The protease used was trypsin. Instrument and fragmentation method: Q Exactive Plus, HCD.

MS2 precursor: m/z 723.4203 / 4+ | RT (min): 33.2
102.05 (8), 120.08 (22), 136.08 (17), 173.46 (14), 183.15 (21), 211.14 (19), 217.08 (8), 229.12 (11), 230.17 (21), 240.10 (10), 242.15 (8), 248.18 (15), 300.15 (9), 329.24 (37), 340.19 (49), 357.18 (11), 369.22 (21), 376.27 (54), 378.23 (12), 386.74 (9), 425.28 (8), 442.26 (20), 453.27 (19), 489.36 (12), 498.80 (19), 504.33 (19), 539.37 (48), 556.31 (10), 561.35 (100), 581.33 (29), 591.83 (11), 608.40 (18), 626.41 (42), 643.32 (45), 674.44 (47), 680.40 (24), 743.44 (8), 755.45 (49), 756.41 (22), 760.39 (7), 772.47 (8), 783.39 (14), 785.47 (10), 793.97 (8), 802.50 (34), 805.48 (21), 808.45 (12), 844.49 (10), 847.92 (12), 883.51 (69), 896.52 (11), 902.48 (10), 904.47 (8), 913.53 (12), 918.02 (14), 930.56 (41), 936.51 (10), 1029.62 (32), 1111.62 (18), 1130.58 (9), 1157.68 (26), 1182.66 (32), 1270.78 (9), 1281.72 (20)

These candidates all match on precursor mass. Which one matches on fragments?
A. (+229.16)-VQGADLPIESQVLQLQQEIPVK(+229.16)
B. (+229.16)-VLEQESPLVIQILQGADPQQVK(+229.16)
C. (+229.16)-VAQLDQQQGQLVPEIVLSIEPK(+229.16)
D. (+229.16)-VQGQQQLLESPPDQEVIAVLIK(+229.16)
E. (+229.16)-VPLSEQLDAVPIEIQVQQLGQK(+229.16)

Answer: E
Matches among the b and y ions: 3 for A, 4 for B, 4 for C, 4 for D and 18 for E.

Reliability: confident
Annotated peaks:
ion	m/z
Imm-E	102.05
PL-CO internal	183.15
PL internal	211.14
SE internal	217.08
LD internal	229.12
intact tag	230.17
QL internal	242.15
LDA internal	300.15
b1+	329.24
PIE internal	340.19
QLD internal	357.18
y1+	376.27
PIEI internal	453.27
y2+	504.33
b3+	539.37
y3+	561.35
PIEIQ internal	581.33
b4-H2O+	608.40
b4+	626.41
y4+	674.44
PIEIQV internal	680.40
b5+	755.45
y5-NH3+	785.47
y5+	802.50
y12++	805.48
b6+	883.51
y6-NH3+	913.53
y6+	930.56
y7+	1029.62
b8+	1111.62
y8+	1157.68
b9+	1182.66
y9+	1270.78
b10+	1281.72